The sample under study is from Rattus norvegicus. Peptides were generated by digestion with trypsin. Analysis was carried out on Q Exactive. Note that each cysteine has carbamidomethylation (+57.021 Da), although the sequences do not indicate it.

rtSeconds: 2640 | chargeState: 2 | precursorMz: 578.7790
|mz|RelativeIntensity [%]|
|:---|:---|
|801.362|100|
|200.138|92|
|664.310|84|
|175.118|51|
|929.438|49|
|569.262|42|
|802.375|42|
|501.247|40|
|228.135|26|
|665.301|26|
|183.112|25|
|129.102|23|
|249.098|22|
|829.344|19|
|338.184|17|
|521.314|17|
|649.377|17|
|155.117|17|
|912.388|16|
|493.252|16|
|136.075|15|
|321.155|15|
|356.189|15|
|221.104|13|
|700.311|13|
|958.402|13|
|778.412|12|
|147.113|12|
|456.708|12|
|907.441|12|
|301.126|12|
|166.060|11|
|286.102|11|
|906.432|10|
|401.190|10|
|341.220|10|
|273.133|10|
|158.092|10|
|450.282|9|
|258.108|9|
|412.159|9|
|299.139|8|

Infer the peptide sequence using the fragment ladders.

In neutral form, the 2+ precursor at m/z 578.7790 has a mass of 1155.543 Da.

y-ion ladder, read starting at the C-terminus, from H2O plus a proton (19.018):
y1 175.118: +156.100 = R
y2 338.184: +163.066 = Y
y3 501.247: +163.063 = Y
y4 664.310: +163.063 = Y
y5 801.362: +137.052 = H
y6 929.438: +128.076 = Q
From the last y ion to the intact peptide (MH+): 227.11 = a gap consistent with L/I + N, or Q + V

b series, N-terminal residue first, counted from a proton (1.007):
b2 228.135: +227.128 = a gap consistent with A + R, or L/I + N, or Q + V
b3 356.189: +128.054 = Q
b4 493.252: +137.063 = H

These steps get as far as {227.128}QHYYYR, leaving the gaps open.

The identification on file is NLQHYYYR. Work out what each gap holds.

227.128 = NL (calculated 227.127)
Whole peptide: calculated 1155.546 Da, measured 1155.543.

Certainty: very strong, 99%
Peaks accounted for: 175.118 (y(1) +R), 338.184 (y(2) +Y), 501.247 (y(3) +Y), 664.310 (y(4) +Y), 801.362 (y(5) +H), 401.190 (y(5)++), 929.438 (y(6) +Q), 228.135 (b(2) +NL), 356.189 (b(3) +Q), 493.252 (b(4) +H), 158.092 (y(1)-NH3), 321.155 (y(2)-NH3), 912.388 (y(6)-NH3), 456.708 (y(6)-NH3++), 200.138 (a(2)), 136.075 (imm(Y))
Likely interfering peptide: RPAEDMEEEQAFKR/3 at m/z 579.27, with 450.282 (y(3)), 649.377 (y(5)), 700.311 (b(6)), 958.402 (b(8))